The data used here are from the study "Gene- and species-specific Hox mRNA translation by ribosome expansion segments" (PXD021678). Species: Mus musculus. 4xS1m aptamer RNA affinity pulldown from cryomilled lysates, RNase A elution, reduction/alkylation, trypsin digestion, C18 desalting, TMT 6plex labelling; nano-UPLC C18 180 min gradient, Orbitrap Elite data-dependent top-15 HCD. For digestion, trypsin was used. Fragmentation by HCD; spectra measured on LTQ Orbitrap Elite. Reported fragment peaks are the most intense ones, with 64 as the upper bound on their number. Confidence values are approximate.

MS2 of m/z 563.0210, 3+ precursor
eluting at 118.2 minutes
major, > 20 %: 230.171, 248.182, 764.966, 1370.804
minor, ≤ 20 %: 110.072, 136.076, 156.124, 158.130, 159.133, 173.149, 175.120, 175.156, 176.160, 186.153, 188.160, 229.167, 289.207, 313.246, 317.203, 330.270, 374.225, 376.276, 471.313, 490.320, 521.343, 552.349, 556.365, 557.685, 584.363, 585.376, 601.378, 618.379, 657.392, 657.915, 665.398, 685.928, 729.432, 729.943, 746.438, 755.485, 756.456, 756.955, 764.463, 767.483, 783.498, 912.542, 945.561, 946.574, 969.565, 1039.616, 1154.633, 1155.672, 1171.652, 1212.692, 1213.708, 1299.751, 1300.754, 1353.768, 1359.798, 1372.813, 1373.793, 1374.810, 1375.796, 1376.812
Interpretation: [+229.1629]-SGPLK[+229.1629]QQNK[+229.1629]
Probability correct: 0.99
Modifications: a TMT 6/10/11-plex tag on the N-terminus, a TMT 6/10/11-plex tag on K5 and a TMT 6/10/11-plex tag on K9 | Elemental formula: C66[13C]12H134N17[15N]3O20 | Monoisotopic mass: 1686.0397 Da | Protein match: Pre-rRNA-processing protein TSR1 homolog (Tsr1, Q5SWD9) | Taxon: Mus musculus | Neutral mass: 1686.041 Da
Annotation:
mz,ion
230.171,intact tag
289.207,a(1)
317.203,b(1)
374.225,b(2)
376.276,y(1)
471.313,b(5)^2+
490.320,y(2)
552.349,y(5)^2+
556.365,a(4)
584.363,b(4)
618.379,y(3)
685.928,y(8)^2+
746.438,y(4)